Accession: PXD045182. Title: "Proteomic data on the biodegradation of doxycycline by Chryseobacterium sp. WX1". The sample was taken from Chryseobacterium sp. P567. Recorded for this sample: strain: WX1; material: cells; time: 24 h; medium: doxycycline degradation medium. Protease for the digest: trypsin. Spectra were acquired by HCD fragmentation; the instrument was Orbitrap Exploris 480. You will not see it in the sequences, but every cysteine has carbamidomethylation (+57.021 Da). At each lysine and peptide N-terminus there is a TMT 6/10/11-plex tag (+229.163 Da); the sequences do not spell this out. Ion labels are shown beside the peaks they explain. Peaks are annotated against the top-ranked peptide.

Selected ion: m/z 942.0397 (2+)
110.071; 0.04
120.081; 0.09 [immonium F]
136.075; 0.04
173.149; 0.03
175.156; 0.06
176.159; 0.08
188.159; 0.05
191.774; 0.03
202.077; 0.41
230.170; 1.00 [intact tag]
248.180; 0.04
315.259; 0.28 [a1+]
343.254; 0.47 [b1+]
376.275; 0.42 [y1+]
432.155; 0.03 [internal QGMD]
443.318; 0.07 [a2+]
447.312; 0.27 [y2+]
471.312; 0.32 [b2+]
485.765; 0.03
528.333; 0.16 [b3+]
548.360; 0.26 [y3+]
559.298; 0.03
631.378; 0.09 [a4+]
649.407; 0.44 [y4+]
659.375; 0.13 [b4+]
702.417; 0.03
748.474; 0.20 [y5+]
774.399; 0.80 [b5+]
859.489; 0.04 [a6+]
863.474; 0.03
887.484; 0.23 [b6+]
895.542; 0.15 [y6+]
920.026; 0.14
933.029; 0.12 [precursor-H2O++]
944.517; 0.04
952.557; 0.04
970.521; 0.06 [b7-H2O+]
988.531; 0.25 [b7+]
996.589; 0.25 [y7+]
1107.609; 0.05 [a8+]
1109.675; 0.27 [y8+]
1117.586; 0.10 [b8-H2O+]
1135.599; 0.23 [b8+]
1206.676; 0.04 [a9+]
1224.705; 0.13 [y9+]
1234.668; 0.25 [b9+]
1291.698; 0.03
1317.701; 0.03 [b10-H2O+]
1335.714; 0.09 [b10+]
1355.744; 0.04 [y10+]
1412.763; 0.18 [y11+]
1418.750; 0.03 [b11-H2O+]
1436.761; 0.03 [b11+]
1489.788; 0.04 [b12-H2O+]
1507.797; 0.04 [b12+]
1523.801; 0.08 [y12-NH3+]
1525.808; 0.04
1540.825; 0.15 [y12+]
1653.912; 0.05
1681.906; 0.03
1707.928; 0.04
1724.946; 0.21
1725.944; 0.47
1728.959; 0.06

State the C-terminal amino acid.
Lysine (K)

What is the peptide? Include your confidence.
IQGMDITFVTTAK 99%

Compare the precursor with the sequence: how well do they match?
Theoretical m/z 942.0393; mass error +0.5 ppm.

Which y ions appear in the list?
y1, y2, y3, y4, y5, y6, y7, y8, y9, y10, y11 and y12.

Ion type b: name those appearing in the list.
b1, b2, b3, b4, b5, b6, b7, b8, b9, b10, b11 and b12.

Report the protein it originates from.
Large ribosomal subunit protein uL5 (rplE, A0A1Z3W7G2, Chryseobacterium indologenes), residues 152 to 164; it is shared, with other genes numbering 1.